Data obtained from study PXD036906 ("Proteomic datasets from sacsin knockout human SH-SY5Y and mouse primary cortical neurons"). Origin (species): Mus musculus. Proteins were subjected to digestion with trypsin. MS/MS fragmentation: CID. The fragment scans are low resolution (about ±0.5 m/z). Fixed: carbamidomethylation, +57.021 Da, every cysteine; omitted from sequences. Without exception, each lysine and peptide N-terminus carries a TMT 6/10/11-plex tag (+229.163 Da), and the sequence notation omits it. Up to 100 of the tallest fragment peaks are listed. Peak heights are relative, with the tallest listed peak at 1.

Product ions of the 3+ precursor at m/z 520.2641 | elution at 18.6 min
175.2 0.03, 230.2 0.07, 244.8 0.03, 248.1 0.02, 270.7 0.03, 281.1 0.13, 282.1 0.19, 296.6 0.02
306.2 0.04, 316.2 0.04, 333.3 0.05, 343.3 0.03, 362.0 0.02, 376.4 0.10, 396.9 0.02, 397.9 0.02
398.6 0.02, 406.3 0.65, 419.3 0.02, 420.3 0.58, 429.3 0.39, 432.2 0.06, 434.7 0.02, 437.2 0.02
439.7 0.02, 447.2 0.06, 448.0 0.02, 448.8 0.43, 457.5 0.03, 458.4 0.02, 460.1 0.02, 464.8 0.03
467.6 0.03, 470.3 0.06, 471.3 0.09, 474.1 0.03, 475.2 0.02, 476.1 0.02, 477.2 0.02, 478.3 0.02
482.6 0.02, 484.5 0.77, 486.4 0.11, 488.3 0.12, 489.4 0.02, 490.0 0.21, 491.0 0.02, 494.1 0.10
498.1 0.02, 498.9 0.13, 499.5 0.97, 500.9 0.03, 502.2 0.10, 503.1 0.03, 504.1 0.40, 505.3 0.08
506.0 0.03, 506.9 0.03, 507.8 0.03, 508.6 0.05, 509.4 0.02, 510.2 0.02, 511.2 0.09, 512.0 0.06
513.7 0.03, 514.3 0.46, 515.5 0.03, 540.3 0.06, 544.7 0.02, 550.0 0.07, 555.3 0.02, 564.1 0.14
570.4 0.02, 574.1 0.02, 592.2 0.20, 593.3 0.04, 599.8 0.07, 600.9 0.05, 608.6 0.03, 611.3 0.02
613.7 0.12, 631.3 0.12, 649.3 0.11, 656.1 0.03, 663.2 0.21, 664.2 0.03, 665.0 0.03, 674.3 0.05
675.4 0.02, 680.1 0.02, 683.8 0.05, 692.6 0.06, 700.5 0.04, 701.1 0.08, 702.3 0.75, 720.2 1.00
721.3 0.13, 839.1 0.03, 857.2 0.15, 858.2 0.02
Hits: {"IQCAHGACVASR": "secure"}
Calculated mass: 1557.7707 Da
Mass error: -0.2 ppm
Matched intensity: 57%
Bonds covered: 10 of 11
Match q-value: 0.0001
Source protein: GDP-fucose protein O-fucosyltransferase 4 (Fut11, Q8BHC9)
Protein positions: 92-103
Neutral mass: 1557.770 Da
Fragment annotation: y11+++ (406.3), b5++ (420.3), y8++ (429.3), y4 (432.2), b6++ (448.8), b2 (471.3), b7++ (484.5), parent-H2O+++ (514.3), y10++ (544.7), b8++ (564.1), y5 (592.2), y5 13C (593.3), b9++ (613.7), b3 (631.3), b10++ (649.3), y6 (663.2), y6 13C (664.2), b4 (702.3), y7 (720.2), y7 13C (721.3), y8 (857.2), y8 13C (858.2)